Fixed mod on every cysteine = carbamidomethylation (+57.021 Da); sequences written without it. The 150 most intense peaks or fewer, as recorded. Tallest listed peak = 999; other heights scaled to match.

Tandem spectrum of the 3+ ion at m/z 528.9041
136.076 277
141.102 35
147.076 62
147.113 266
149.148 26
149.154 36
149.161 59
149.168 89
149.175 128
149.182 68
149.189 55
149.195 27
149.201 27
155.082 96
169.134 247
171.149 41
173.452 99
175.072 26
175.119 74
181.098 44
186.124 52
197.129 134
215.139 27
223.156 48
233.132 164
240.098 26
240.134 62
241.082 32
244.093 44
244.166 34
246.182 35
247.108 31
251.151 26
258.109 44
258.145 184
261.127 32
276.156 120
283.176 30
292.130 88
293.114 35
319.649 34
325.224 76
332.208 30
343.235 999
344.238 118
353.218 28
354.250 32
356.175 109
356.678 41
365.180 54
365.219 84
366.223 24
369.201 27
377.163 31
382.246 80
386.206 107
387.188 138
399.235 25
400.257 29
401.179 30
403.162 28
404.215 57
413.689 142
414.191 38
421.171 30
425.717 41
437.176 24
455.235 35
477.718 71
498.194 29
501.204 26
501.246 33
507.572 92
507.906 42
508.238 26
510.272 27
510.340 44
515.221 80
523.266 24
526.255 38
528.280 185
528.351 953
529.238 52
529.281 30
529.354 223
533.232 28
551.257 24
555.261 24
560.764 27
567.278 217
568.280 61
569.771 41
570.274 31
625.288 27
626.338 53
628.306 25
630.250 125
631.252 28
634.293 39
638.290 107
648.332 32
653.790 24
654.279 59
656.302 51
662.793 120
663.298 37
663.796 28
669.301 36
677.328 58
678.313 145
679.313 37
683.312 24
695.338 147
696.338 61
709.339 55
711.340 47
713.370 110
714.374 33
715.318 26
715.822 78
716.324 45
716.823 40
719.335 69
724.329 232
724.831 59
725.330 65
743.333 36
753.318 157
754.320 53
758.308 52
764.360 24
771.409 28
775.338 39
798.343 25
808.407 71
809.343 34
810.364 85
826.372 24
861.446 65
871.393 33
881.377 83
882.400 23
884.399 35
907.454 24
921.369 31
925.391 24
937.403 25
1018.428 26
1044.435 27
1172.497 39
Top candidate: M(ox)LNREDN(deam)QYQEK, probability 99%
Elemental formula: C64H101N19O26S
Monoisotopic mass: 1583.6886 Da
Share of listed intensity explained: 29%
Backbone bonds with an ion: 9 of 11
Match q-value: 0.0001
Source protein: Small ribosomal subunit protein uS5 (rpsE, Q8RIH3)
Position in protein: 1-12
Protein's organism: Fusobacterium nucleatum
Neutral mass: 1583.690 Da
Order not shown by the fragments: N3-E5
Fragment annotation: 136.076 Imm-Y | 147.113 y(1) | 567.278 y(4) | 258.145 y(2)-H2O | 233.132 a(2) | 695.338 y(5) | 678.313 y(5)-NH3 | 387.188 y(3)-NH3 | 197.129 b(2)-CH4SO | 662.793 y(10) 2+ | 276.156 y(2) | 386.206 y(3)-H2O | 507.572 parent-CH4SO 3+ | 810.364 y(6) | 515.221 int(NRED) | 719.335 y(11) 2+ | 568.280 y(4) isotope | 696.338 y(5) isotope | 654.279 y(10)-NH3 2+ | 677.328 y(5)-H2O | 404.215 y(3) | 758.308 b(6)-NH3 | 711.340 b(6)-CH4SO | 507.906 parent-CH4SO 3+ isotope | 775.338 b(6) | 679.313 y(5)-NH3 isotope | 663.298 y(10) 2+ isotope | 261.127 b(2) | 421.171 int(YQE) | 401.179 int(RED) | 663.796 y(10) 2+ 2nd isotope | 403.162 int(YQE-H2O) | 508.238 parent-CH4SO 3+ 2nd isotope | 1018.428 b(8) | 501.204 b(8)-NH3 2+ | 653.790 y(10)-H2O 2+ | 925.391 y(7) | 437.176 b(7)-NH3 2+ | 826.372 b(7)-CH4SO

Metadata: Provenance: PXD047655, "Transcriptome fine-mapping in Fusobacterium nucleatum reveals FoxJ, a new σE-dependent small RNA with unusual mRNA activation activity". The sample derives from Fusobacterium nucleatum subsp. nucleatum ATCC 23726. Experimental condition: strain: ATCC 23726; material: cells; genome: NZ_CP028109.1. Cleavage enzyme: trypsin. These are HCD spectra acquired on Orbitrap Fusion.